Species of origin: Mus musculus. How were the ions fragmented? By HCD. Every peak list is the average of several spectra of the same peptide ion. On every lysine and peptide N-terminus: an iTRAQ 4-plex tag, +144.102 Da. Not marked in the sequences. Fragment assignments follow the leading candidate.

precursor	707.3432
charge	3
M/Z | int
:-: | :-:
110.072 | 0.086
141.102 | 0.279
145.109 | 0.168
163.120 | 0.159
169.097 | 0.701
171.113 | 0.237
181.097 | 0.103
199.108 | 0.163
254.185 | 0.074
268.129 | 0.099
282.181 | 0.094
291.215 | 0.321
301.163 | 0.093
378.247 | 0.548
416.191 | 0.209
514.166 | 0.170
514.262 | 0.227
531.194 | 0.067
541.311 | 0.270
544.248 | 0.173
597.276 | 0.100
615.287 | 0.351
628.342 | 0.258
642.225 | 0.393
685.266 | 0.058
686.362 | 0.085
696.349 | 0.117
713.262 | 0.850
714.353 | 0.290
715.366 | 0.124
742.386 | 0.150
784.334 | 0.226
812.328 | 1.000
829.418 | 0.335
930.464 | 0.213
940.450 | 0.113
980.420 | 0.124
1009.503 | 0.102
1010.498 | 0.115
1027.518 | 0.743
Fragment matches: 291.215 is y1 | 378.247 is y2 | 541.311 is y3 | 628.342 is y4 | 742.386 is y5 | 829.418 is y6 | 930.464 is y7 | 1027.518 is y8 | 514.262 is y8^2 | 514.166 is b3 | 642.225 is b4 | 713.262 is b5 | 812.328 is b6 | 980.420 is b8 | 1009.503 is y8-H2O | 1010.498 is y8-NH3 | 301.163 is b2-H3PO4 | 416.191 is b3-H3PO4 | 544.248 is b4-H3PO4 | 615.287 is b5-H3PO4 | 714.353 is b6-H3PO4 | 685.266 is a5 | 784.334 is a6 | 141.102 is internal PA-CO | 169.097 is internal PA | 171.113 is internal AV | 181.097 is internal PT-H2O | 199.108 is internal PT | 282.181 is internal PAI | 145.109 is tag ion | 715.366 is b6-H3PO4 isotope
Best candidate: SS[+79.9663]DQAVPAIPTSNSYSK
Chance of being right: 0.80
Not ruled out: S[+79.9663]SDQAVPAIPTSNSYSK - 0.15
Taxon: Mus musculus